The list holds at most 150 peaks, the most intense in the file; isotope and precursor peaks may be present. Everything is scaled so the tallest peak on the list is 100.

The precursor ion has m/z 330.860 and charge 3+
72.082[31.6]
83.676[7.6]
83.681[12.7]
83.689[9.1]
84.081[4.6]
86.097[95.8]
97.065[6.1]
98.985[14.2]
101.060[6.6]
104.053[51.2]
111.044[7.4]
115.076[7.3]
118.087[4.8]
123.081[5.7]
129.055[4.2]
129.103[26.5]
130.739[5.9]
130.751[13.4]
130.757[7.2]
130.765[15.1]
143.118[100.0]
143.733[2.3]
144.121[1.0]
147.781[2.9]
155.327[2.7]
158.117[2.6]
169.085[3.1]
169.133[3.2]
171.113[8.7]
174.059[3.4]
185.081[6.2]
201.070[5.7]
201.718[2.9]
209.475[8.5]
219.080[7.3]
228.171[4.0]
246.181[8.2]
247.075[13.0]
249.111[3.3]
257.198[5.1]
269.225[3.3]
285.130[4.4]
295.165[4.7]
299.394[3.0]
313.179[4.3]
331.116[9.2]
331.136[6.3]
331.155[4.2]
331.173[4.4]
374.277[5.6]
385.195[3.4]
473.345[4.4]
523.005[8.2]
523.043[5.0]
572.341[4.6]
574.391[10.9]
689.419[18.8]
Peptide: GLMDTVKKV
Probability: 99%
Modifications: none
Calculated mass: 989.5580 Da
Protein's organism: Homo sapiens
Precursor neutral mass: 989.558 Da
Fragment assignments:
y1: 118.087
y2: 246.181
y3: 374.277
y4: 473.345
y5: 574.391
y6: 689.419
b2: 171.113
y2-H2O: 228.171
a2: 143.118
internal MD-CO: 219.080
internal MD: 247.075
internal KK: 257.198
V immonium: 72.082
K-NH3 immonium: 84.081
L/I immonium: 86.097
M immonium: 104.053
a2 13C: 144.121

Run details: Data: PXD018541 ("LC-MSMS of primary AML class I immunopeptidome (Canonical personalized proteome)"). Sample source (organism): Homo sapiens. The workflow contained no protease digestion step. Instrument for these spectra: Q Exactive HF.